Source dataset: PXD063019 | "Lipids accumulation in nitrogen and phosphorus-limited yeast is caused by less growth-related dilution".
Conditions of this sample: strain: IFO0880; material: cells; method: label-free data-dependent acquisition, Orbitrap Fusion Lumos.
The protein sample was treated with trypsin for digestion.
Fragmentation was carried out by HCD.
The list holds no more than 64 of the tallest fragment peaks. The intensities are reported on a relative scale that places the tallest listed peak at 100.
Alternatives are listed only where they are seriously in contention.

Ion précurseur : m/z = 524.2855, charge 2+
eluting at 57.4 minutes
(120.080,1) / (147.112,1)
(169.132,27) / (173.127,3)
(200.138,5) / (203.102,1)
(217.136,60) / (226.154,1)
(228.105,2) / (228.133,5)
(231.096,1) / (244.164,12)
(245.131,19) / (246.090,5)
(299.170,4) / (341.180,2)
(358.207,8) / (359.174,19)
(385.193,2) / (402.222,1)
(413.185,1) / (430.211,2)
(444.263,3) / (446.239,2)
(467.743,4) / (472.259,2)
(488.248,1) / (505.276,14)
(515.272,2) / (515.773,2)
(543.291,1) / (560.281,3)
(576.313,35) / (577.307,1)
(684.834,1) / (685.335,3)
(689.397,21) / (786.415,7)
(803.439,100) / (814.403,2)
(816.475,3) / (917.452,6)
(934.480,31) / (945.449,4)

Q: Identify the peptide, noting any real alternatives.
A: {"IMNLAFNPK": "99%"}

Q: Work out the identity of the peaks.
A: 803.439 is y7, 217.136 is a2, 576.313 is y5, 934.480 is y8, 689.397 is y6, 359.174 is b3, 245.131 is b2, 505.276 is y4, 244.164 is y2, 358.207 is y3, 786.415 is y7-NH3, 917.452 is y8-NH3, 200.138 is int NL-CO, 246.090 is int MN, 228.133 is int NL, 467.743 is y8^2, 299.170 is int NLA, 444.263 is a4, 446.239 is int NLAF, 515.773 is precursor-NH3^2, 341.180 is y3-NH3, 430.211 is int MNLA, 472.259 is b4, 226.154 is y2-H2O, 488.248 is y4-NH3, 402.222 is y7^2, 147.112 is y1, 120.080 is Imm-F, 543.291 is b5

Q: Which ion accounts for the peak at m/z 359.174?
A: The peak at m/z 359.174 comes from b3, that is, the first 3 residues (IMN), charge 1+.

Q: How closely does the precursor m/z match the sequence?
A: That is an error of -1.8 ppm, since the calculated m/z is 524.2864.

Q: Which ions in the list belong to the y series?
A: y1, y2, y3, y4, y5, y6, y7 and y8.